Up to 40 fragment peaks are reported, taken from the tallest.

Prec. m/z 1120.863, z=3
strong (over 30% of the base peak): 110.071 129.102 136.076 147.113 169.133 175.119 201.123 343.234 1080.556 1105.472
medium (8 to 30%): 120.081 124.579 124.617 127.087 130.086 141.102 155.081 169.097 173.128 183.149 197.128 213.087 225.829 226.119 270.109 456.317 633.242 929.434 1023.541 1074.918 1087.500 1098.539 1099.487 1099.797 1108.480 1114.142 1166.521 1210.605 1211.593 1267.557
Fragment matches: y1 175.119; y8 1080.556; b5 633.242; Imm-H 110.071; Imm-Y 136.076
Call: NSMYHVGDYVYVEPAEANLQPH[+57.0215]IVC[+57.0215]IER
Estimated probability: 10%
Lower-ranked matches: NSMYHVGD[+57.0215]YVYVEPAEANLQPHIVC[+57.0215]IER - 5%; NSMYHVGDYVYVEPAE[+57.0215]ANLQPHIVC[+57.0215]IER - 5%; NSMYHVGDYVYVE[+57.0215]PAEANLQPHIVC[+57.0215]IER - 5%
Precursor neutral mass: 3359.567 Da

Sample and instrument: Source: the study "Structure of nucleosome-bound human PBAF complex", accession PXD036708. Sample origin: Homo sapiens. Proteolytic enzyme: trypsin. MS2 spectra: HCD, acquired on Q Exactive.